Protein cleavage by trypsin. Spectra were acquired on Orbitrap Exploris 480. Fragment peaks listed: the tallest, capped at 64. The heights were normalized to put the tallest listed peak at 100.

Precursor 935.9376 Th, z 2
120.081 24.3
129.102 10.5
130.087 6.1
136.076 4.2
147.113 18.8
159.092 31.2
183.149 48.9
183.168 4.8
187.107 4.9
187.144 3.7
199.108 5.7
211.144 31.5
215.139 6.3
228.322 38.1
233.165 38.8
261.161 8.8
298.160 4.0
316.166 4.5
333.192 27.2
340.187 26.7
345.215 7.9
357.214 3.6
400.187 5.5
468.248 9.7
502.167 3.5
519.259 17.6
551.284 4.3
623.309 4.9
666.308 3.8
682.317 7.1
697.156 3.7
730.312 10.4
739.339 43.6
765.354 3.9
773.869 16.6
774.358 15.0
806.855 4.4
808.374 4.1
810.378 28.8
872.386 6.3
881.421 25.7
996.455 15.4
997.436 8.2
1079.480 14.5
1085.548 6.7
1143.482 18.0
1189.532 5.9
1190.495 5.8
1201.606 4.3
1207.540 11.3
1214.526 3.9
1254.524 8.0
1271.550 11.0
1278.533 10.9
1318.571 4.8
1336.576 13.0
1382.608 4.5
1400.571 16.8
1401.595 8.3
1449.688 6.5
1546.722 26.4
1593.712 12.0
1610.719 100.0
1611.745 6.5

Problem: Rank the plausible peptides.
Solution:
  FIPLEQM[Oxidation]DAAGYGEWK 0.99

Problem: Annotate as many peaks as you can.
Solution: 147.113 [y1], 333.192 [y2], 519.259 [y4], 682.317 [y5], 739.339 [y6], 810.378 [y7], 881.421 [y8], 996.455 [y9], 1143.482 [y10], 1271.550 [y11], 1400.571 [y12], 1610.719 [y14], 261.161 [b2], 1189.532 [b11], 129.102 [y1-H2O], 130.087 [y1-NH3], 316.166 [y2-NH3], 1079.480 [y10-CH4SO], 1207.540 [y11-CH4SO], 1254.524 [y11-NH3], 1336.576 [y12-CH4SO], 1546.722 [y14-CH4SO], 1593.712 [y14-NH3], 233.165 [a2], 183.149 [internal-IP-CO], 211.144 [internal-IP], 340.187 [internal-PLE], 468.248 [internal-PLEQ], 730.312 [internal-PLEQM[Oxidation]D], 120.081 [immonium F], 136.076 [immonium Y], 159.092 [immonium W]

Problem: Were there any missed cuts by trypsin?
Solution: None were missed.

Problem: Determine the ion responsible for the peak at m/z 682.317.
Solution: The peak at m/z 682.317 comes from y5, that is, the last 5 residues (YGEWK), charge 1+.

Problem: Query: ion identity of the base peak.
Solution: At m/z 1610.719: y14, corresponding to the last 14 residues (PLEQMDAAGYGEWK), charge 1+.